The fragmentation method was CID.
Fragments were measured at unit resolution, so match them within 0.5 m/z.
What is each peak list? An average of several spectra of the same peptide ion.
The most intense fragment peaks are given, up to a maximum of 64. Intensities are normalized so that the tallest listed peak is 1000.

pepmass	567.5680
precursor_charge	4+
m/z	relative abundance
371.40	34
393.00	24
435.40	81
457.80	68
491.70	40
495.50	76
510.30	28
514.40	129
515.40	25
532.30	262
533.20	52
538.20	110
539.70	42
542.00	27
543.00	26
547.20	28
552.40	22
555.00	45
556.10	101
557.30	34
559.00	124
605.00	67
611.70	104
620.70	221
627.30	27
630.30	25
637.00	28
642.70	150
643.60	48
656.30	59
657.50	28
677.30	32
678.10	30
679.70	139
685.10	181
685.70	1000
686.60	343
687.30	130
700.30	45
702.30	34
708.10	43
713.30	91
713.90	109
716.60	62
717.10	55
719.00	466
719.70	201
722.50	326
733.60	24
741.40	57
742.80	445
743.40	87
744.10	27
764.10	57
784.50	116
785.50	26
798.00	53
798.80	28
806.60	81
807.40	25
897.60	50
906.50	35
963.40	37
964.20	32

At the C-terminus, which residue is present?
It is lysine (K).

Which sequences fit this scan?
LTKLAEQLMEKIKNLCYTK
Chance of being right: 99%

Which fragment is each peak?
y7²⁺ (435.40) | y4 (514.40) | y4 isotope (515.40) | y13³⁺ (538.20) | y9²⁺ (556.10) | y10²⁺ (620.70) | y5 (627.30) | b6 (656.30) | y11²⁺ (685.70) | y18³⁺ (719.00) | y6 (741.40) | y12²⁺ (742.80) | b7 (784.50) | b7 isotope (785.50) | y13²⁺ (806.60) | y15²⁺ (906.50)

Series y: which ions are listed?
y4, y5, y6, y7, y9, y10, y11, y12, y13, y15 and y18.

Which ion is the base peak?
That's y11²⁺ at m/z 685.70, in other words the last 11 residues (MEKIKNLCYTK), charge 2+.

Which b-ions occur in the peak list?
b6 and b7.